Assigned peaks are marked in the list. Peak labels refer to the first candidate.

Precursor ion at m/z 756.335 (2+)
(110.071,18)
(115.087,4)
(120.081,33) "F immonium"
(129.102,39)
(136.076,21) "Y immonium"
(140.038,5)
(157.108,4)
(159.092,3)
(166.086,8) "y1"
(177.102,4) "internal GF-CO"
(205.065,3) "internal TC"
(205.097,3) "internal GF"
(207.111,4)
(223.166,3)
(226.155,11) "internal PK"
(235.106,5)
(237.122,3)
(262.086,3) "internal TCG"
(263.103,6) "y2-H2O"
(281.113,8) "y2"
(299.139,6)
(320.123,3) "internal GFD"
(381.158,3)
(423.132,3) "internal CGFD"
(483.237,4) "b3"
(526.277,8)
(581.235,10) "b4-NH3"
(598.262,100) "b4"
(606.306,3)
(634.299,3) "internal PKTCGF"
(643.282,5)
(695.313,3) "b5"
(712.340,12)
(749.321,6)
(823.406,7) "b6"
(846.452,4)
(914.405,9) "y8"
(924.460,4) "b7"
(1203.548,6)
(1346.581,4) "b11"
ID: RYYDPKTCGFDF, high
Modified residues: none
Theoretical neutral mass: 1510.6551 Da
Backbone bonds with an ion: 7 of 11
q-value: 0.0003
Measured neutral mass: 1510.655 Da
Residues the ladder does not order: R1-Y3, C8-F10

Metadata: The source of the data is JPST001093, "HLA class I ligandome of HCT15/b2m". The sample originates from Homo sapiens. Immunopeptidomics study profiling the HLA class I ligandome (peptides presented by HLA class I) of the colorectal cancer cell line HCT15 carrying beta-2-microglobulin (HCT15/b2m). HLA class I complexes were immunoprecipitated with the W6/32 antibody and the eluted peptides analysed by LC-MS/MS; a single run is deposited. The peptides were measured without protease digestion. Run on Q Exactive.